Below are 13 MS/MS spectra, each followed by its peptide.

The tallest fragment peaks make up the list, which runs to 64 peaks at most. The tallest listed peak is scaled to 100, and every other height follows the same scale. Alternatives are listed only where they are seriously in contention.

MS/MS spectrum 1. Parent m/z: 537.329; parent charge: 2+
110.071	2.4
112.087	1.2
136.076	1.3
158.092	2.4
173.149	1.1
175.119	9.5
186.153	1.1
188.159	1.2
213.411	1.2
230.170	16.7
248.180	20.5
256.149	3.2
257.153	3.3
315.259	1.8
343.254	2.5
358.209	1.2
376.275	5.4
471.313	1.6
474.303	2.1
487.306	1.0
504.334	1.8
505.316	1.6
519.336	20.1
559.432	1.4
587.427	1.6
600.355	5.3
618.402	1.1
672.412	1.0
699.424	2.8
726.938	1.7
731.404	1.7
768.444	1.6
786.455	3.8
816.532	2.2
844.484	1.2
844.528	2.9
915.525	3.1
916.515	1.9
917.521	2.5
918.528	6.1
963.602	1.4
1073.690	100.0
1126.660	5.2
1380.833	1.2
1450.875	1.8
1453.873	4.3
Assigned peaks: y1 +R (175.119), y4 +VSL (474.303), y6 +QE (731.404), b1 +(tmt)-L (343.254), b2 +Q (471.313), b3 +E (600.355), b4 +V (699.424), b5 +S (786.455), y1-17 (158.092), y3-17 (358.209), b5-18 (768.444), a1 (315.259), imm(R-17) (112.087), intact tag (230.170)
Plausible peptides: {"(tmt)-LQEVSLR": "good"}
Elemental formula: C44[13C]4H85N12[15N]O14 | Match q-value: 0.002

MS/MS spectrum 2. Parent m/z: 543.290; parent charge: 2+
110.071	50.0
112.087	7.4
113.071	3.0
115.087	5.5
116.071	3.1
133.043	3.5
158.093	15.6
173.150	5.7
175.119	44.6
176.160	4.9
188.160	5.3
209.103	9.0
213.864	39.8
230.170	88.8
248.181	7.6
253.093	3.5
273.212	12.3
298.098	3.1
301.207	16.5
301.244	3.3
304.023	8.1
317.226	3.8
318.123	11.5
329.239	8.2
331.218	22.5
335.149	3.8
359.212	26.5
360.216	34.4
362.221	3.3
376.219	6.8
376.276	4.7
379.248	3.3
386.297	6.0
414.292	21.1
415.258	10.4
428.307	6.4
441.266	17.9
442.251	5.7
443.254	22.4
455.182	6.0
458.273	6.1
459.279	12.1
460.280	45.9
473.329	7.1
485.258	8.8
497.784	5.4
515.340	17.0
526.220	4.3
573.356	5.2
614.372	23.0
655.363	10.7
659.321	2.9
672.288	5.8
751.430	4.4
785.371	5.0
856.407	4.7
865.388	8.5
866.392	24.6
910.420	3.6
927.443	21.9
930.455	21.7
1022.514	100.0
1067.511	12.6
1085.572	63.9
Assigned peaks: y1 +R (175.119), y2 +C(cam) (335.149), y5 +EAH (672.288), y6 +L (785.371), b1 +(tmt)-A (301.207), b2 +L (414.292), b4 +EA (614.372), b5 +H (751.430), b5^2 (376.219), y1-17 (158.093), y2-17 (318.123), y3-17 (455.182), y4-17 (526.220), a1 (273.212), a2 (386.297), a3 (515.340), precursor (1085.572), imm(H) (110.071), imm(R-17) (112.087), imm(C(cam)) (133.043), intact tag (230.170)
Plausible peptides: {"(tmt)-ALEAHC(cam)R": "good"}
Elemental formula: C42[13C]4H77N14[15N]O13S | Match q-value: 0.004

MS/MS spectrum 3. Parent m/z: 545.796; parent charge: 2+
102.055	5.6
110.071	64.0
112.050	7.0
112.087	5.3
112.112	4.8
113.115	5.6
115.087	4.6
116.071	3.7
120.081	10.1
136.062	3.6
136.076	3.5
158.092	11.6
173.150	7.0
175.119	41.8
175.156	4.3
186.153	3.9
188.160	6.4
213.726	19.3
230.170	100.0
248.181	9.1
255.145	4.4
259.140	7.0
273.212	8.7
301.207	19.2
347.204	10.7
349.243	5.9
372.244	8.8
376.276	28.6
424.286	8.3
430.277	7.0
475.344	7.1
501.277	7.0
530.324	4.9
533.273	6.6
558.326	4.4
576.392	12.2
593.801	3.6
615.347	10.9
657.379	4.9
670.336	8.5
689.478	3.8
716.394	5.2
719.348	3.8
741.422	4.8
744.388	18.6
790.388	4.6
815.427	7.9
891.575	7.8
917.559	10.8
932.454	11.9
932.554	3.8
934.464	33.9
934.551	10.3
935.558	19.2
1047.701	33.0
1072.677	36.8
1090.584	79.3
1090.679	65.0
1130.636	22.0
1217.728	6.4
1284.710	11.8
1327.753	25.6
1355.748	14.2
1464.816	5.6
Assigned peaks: y1 +R (175.119), y3 +AT (347.204), y5 +GE (533.273), y6 +W (719.348), y7 +A (790.388), b1 +(tmt)-A (301.207), b2 +A (372.244), b3 +W (558.326), b4 +G (615.347), b5 +E (744.388), b6 +A (815.427), y1-17 (158.092), y2-17 (259.140), a1 (273.212), a3 (530.324), a5 (716.394), precursor (1090.584), imm(E) (102.055), imm(R-17) (112.087), intact tag (230.170)
Plausible peptides: {"(tmt)-AAWGEATR": "firm"}
Elemental formula: C45[13C]4H76N13[15N]O14 | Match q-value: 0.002

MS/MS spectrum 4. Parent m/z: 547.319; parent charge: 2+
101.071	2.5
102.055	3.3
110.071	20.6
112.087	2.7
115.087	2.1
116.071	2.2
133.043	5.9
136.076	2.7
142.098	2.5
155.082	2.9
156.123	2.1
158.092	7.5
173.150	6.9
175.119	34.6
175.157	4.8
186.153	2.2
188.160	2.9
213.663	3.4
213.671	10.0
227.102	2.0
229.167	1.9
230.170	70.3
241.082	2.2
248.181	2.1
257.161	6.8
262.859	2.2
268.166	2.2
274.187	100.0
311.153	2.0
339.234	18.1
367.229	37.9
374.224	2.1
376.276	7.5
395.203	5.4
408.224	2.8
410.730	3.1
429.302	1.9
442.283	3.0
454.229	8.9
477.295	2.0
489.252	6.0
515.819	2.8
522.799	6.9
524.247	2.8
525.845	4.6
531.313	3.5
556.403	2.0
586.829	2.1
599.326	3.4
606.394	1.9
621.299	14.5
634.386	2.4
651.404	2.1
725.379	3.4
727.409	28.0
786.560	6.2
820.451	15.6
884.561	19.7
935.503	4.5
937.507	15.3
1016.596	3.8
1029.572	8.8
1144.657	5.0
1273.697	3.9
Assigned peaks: y1 +R (175.119), y2 +V (274.187), y7 (727.409), b1 +(tmt)-H (367.229), b4 +PGL (634.386), b6 +AD (820.451), b6^2 (410.730), y1-17 (158.092), y2-17 (257.161), a1 (339.234), a4 (606.394), PG internal (155.082), PGL internal (268.166), PGLAD internal (454.229), imm(H) (110.071), imm(R-17) (112.087), intact tag (230.170)
Plausible peptides: {"(tmt)-HPGLADVR": "good"}
Elemental formula: C45[13C]4H81N14[15N]O13 | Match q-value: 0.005

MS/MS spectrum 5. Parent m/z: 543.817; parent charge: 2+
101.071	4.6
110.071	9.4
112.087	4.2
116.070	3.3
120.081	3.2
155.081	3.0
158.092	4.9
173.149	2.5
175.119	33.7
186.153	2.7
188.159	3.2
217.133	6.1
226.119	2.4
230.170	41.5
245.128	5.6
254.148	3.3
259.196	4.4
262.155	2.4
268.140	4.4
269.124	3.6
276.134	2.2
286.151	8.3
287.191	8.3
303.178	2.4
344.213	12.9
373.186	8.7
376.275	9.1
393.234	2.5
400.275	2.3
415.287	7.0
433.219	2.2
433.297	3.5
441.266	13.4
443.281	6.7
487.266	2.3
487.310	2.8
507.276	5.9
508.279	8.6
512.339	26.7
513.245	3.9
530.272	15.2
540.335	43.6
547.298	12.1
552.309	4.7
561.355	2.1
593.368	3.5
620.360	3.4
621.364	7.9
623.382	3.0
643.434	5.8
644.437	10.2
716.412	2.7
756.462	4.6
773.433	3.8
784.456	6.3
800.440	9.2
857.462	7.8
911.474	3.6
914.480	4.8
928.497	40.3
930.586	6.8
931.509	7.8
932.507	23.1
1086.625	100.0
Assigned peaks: y1 +R (175.119), y2 +Q (303.178), y4 +PF (547.298), y7 +PGV (800.440), b1 +(tmt)-G (287.191), b3 +PG (441.266), b4 +V (540.335), b6 +PF (784.456), y1-17 (158.092), y2-17 (286.151), y3-17 (433.219), y4-17 (530.272), a1 (259.196), a4 (512.339), a6 (756.462), precursor (1086.625), PGV internal (254.148), PFQ internal (373.186), imm(Q) (101.071), imm(R-17) (112.087), imm(F) (120.081), intact tag (230.170)
Plausible peptides: {"(tmt)-GPGVPFQR": "good"}
Elemental formula: C47[13C]4H80N13[15N]O12 | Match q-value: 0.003

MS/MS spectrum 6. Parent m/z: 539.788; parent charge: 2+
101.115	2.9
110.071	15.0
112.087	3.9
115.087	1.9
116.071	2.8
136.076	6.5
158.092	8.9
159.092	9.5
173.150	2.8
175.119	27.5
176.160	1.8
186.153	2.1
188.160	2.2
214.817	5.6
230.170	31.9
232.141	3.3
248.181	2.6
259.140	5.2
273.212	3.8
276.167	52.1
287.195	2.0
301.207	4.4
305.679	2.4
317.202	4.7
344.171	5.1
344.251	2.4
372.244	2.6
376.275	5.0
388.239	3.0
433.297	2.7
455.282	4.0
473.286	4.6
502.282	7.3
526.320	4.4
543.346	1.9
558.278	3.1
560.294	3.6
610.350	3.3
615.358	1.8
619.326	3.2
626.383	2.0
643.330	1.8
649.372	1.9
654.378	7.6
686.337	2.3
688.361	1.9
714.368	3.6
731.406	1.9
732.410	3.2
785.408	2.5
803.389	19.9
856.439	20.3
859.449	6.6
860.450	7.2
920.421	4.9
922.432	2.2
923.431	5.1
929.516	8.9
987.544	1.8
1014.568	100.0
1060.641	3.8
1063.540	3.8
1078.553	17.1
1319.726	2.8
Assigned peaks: y1 +R (175.119), y4 +AQW (560.294), b1 +(tmt)-A (301.207), b2 +A (372.244), y1-17 (158.092), y2-17 (344.171), y5-64 (643.330), y6-64 (714.368), b3-64 (455.282), b4-64 (526.320), b5-64 (654.378), a1 (273.212), a2 (344.251), imm(R-17) (112.087), imm(W) (159.092), intact tag (230.170)
Plausible peptides: {"(tmt)-AAM(ox)AQWR": "good"}
Elemental formula: C44[13C]4H76N13[15N]O12S | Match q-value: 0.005

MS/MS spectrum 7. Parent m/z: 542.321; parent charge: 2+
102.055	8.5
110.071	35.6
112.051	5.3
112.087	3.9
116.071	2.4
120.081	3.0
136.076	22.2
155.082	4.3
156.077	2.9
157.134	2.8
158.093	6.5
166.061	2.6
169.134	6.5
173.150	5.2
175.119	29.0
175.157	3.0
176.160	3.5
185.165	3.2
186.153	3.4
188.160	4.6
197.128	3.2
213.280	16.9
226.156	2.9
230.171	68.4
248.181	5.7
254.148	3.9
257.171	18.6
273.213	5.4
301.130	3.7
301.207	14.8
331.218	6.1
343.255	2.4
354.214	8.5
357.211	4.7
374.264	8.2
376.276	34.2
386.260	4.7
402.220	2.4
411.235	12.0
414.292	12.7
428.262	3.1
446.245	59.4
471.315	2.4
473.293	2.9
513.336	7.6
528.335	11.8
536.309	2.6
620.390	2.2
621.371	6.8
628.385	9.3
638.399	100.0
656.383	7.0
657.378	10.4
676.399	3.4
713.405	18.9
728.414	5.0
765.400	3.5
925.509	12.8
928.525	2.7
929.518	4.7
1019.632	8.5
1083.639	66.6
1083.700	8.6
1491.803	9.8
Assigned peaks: y1 +R (175.119), y4 +GPV (428.262), y6 +PL (638.399), b1 +(tmt)-T (331.218), b2 +D (446.245), b4 +PL (656.383), b5 +G (713.405), y1-17 (158.093), y3-17 (354.214), y4-17 (411.235), y6-17 (621.371), a4 (628.385), precursor (1083.639), GPV internal (254.148), imm(R-17) (112.087), intact tag (230.171)
Plausible peptides: {"(tmt)-TDPLGPVR": "good"}
Elemental formula: C45[13C]4H83N12[15N]O14 | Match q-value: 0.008

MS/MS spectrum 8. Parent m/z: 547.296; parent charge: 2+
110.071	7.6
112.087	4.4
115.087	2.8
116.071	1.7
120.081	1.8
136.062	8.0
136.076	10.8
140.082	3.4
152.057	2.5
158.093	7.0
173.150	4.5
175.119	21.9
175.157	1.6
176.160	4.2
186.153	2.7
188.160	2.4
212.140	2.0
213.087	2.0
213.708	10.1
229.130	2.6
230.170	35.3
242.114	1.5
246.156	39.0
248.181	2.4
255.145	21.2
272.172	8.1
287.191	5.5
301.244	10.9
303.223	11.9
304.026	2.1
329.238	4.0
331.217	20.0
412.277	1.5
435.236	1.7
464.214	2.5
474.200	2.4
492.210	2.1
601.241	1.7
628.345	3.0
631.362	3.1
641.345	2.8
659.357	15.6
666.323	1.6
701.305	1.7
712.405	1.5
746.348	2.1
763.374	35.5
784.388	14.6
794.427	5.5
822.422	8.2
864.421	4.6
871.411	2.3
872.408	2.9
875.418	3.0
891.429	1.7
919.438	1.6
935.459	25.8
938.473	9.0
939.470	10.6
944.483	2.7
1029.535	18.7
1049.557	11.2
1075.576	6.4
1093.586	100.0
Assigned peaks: y1 +R (175.119), y2 +P (272.172), y3 +Y (435.236), y6 +GSS (666.323), y7 +P (763.374), b1 +(tmt)-T (331.217), b5 (659.357), b6 +Y (822.422), y1-17 (158.093), y2-17 (255.145), y7-17 (746.348), b5-18 (641.345), a1 (303.223), a5 (631.362), a6 (794.427), precursor (1093.586), PGS internal (242.114), PGSSY internal (492.210), imm(R-17) (112.087), imm(Y) (136.076), intact tag (230.170)
Plausible peptides: {"(tmt)-TPGSSYPR": "firm"}
Elemental formula: C45[13C]4H77N12[15N]O15 | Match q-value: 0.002

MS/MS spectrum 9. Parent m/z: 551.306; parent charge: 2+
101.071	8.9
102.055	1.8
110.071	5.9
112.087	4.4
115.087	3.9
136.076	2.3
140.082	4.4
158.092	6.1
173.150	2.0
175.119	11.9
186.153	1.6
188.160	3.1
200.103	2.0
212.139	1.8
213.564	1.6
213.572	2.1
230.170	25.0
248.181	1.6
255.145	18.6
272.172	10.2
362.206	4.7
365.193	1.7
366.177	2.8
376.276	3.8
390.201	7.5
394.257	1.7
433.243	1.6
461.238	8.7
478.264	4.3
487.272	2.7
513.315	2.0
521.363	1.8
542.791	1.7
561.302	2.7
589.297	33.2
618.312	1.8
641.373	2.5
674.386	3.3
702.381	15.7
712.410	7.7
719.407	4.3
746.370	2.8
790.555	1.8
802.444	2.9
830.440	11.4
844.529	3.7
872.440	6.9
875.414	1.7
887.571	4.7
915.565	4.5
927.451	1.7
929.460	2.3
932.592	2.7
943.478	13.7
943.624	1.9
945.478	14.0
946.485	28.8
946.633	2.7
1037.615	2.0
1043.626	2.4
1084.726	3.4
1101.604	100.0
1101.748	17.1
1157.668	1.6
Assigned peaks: y1 +R (175.119), y2 +P (272.172), y4 +LQ (513.315), y5 +Q (641.373), y6 +A (712.410), b1 +(tmt)-C(cam) (390.201), b2 +A (461.238), b3 +Q (589.297), b4 +L (702.381), b5 +Q (830.440), y1-17 (158.092), y2-17 (255.145), a1 (362.206), a2 (433.243), a3 (561.302), a4 (674.386), a5 (802.444), precursor-17^2 (542.791), precursor (1101.604), imm(Q) (101.071), imm(R-17) (112.087), intact tag (230.170)
Plausible peptides: {"(tmt)-C(cam)AQLQPR": "firm"}
Elemental formula: C43[13C]4H81N14[15N]O13S | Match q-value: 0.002

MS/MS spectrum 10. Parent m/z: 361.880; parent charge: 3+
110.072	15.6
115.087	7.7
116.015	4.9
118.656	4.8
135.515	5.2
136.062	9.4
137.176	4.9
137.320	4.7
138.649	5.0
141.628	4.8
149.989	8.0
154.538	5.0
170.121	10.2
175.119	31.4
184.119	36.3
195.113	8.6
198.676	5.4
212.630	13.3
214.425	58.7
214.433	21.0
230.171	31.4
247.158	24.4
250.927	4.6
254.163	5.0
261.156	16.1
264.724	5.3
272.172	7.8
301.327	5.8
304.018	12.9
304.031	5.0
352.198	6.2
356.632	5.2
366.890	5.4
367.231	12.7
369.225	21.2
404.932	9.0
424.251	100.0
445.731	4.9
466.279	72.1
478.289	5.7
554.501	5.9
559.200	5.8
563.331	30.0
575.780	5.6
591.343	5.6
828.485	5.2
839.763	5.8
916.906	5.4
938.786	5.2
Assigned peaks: y1 +R (175.119), y2 +P (272.172), y3 +P (369.225), y4 +P (466.279), y5 +P (563.331), b1 +(tmt)-H (367.231), b1^2 (184.119), b2 +G (424.251), b2^2 (212.630), b3^2 +P (261.156), y2-18 (254.163), y3-17 (352.198), PP internal (195.113), imm(H) (110.072), intact tag (230.171)
Plausible peptides: {"(tmt)-HGPPPPPR": "firm"}
Elemental formula: C47[13C]4H79N14[15N]O11 | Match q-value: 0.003

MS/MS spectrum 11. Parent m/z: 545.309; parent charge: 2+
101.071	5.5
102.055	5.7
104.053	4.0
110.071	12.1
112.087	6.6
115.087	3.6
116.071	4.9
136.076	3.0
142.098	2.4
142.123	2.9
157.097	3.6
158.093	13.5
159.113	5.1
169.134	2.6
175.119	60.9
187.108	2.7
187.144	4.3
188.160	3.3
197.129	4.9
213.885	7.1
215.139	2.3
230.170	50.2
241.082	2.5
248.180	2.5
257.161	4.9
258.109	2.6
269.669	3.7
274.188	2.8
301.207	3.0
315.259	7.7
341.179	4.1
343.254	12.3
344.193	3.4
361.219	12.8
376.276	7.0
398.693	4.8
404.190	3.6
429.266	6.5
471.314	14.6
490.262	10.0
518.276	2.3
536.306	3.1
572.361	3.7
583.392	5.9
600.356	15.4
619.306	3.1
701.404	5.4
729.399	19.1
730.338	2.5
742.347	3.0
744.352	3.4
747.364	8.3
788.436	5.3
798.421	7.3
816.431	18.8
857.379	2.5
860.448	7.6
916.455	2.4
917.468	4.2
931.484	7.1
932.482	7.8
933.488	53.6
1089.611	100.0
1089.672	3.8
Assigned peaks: y1 +R (175.119), y2 +V (274.188), y3 +S (361.219), y4 +E (490.262), y5 +E (619.306), y6 +Q (747.364), b1 +(tmt)-L (343.254), b2 +Q (471.314), b3 +E (600.356), b4 +E (729.399), b5 +S (816.431), y1-17 (158.093), y2-17 (257.161), y3-17 (344.193), y6-17 (730.338), b5-18 (798.421), a1 (315.259), a3 (572.361), a4 (701.404), a5 (788.436), precursor-18^2 (536.306), precursor (1089.611), imm(Q) (101.071), imm(E) (102.055), imm(R-17) (112.087), intact tag (230.170)
Plausible peptides: {"(tmt)-LQEESVR": "firm"}
Elemental formula: C43[13C]4H81N12[15N]O16 | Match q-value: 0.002

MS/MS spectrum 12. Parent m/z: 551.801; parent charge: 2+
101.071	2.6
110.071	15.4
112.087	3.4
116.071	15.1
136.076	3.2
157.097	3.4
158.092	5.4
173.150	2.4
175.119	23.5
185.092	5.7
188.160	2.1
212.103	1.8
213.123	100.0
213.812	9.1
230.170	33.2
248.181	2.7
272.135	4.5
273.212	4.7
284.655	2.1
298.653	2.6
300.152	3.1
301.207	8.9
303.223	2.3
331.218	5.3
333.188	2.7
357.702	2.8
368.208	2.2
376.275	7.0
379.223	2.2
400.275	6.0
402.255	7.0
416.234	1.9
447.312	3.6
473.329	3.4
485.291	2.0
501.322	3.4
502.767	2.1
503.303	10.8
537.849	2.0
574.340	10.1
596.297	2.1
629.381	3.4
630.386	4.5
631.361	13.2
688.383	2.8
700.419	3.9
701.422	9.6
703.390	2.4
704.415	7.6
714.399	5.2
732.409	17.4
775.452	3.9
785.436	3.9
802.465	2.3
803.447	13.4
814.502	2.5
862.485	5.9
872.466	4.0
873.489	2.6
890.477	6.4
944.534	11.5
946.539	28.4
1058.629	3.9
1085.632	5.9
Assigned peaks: y1 +P (116.071), y2 +P (213.123), y3 +S (300.152), b1 +(tmt)-T (331.218), b2 +A (402.255), b3 +T (503.303), b4 +A (574.340), b5 +G (631.361), b6 +T (732.409), b7 +A (803.447), b8 +S (890.477), b3-18 (485.291), b6-18 (714.399), b7-18 (785.436), b8-18 (872.466), a1 (303.223), a6 (704.415), a7 (775.452), a8 (862.485), SP-28 internal (157.097), SP internal (185.092), intact tag (230.170)
Plausible peptides: {"(tmt)-TATAGTASPP": "firm"}
Elemental formula: C44[13C]4H80N11[15N]O17 | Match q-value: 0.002

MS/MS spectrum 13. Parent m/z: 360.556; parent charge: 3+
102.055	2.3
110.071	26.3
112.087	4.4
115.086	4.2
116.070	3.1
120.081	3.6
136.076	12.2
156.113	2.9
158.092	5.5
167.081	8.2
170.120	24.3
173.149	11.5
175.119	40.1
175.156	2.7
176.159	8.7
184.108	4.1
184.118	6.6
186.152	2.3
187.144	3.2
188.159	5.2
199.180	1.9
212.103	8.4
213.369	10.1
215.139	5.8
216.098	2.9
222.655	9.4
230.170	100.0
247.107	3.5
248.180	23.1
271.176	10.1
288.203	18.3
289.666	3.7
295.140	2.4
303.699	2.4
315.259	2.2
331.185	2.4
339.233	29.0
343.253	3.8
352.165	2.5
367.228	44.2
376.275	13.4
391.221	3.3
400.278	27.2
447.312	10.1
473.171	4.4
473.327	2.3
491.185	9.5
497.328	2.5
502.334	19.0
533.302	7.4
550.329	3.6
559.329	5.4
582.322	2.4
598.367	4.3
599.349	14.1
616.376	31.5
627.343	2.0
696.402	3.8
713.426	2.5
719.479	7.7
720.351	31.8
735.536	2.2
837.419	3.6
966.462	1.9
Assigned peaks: y1 +R (175.119), y2 +L (288.203), y4 +TL (502.334), y5 +N (616.376), y6 +P (713.426), b1 +(tmt)-H (367.228), b1^2 (184.118), b3^2 +PN (289.666), y1-17 (158.092), y2-17 (271.176), y5-18 (598.367), y5-17 (599.349), y6-17 (696.402), b4-18^2 (331.185), a1 (339.233), a3 (550.329), imm(H) (110.071), imm(R-17) (112.087), intact tag (230.170)
Plausible peptides: {"(tmt)-HPNTLLR": "good"}
Elemental formula: C45[13C]4H83N14[15N]O12 | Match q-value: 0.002

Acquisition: The sample is from Homo sapiens. For digestion, trypsin was used. The instrument was Q Exactive HF-X. These are deconvoluted peaks, so an ion of higher charge, the precursor included, can appear at its 1+ m/z.